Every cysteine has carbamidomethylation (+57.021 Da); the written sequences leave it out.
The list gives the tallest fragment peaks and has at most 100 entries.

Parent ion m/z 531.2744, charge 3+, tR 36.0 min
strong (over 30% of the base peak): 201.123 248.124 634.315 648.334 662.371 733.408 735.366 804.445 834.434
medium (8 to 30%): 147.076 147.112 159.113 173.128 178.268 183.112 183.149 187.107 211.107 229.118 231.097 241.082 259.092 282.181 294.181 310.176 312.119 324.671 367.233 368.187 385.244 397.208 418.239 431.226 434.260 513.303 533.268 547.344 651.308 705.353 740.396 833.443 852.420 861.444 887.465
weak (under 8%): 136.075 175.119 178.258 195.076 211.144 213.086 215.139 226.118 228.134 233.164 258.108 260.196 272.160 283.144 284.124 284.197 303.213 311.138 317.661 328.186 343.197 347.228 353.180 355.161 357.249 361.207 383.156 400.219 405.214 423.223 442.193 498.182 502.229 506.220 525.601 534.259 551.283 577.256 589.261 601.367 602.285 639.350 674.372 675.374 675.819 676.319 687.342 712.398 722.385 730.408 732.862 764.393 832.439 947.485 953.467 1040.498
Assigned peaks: 136.075 Y immonium, 147.112 y(1), 303.213 y(2), 317.661 y(5)^2, 353.180 y(6)^2, 418.239 y(3), 525.601 parent-17^3, 533.268 y(4), 602.285 y(10)^2, 634.315 y(5), 639.350 b(5), 675.819 y(11)^2, 687.342 y(6)-18, 705.353 y(6), 712.398 a(6), 722.385 b(6)-18, 740.396 b(6), 852.420 y(7), 887.465 b(7), 953.467 y(8), 1040.498 y(9)
Possible peptides:
#1 KLFYSTFATDDRK, 0.90
Chemical formula: C73H110N18O22
Precursor error: -1.8 ppm
Explained intensity: 14%
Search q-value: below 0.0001
Protein match: Enoyl-CoA hydratase, mitochondrial (ECHS1, A0A096NSZ6)
Position in protein: 222-234
Measured neutral mass: 1590.801 Da
Order not fixed by the main ion series: K1-L2
Likely interfering peptide: EVVSPQEFK, 2+, precursor 531.78. Ions: 229.118 b(2), 294.181 y(2), 328.186 b(3), 423.223 y(3), 551.283 y(4), 648.334 y(5), 735.366 y(6), 834.434 y(7)

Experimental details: Conditions of this sample: organism: Papio (baboon). Digestion of the proteins employed trypsin. Acquired on Orbitrap Fusion Lumos with HCD.